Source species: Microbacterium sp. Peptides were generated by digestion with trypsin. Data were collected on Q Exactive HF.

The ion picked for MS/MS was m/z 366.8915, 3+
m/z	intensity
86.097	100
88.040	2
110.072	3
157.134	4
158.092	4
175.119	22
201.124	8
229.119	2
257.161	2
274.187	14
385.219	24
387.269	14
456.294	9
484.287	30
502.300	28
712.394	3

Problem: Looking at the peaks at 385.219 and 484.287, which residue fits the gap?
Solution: The step is 99.068; valine (V) has residue mass 99.068 and matches it.

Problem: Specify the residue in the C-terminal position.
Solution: Arginine, symbol R.

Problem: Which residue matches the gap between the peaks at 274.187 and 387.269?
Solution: The two peaks differ by 113.082; this matches leucine or isoleucine (L/I), residue mass 113.084.

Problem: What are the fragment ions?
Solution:
ion	m/z
imm L/I	86.10
imm D	88.04
y1-17	158.09
y1	175.12
internal LD-28	201.12
internal LD	229.12
y2-17	257.16
y2	274.19
b3	385.22
y3	387.27
a4	456.29
b4	484.29
y4	502.30
b6	712.39

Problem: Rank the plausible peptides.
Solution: LRDVLDIVR
Est. probability: 0.99

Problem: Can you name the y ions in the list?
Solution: y1, y2, y3 and y4.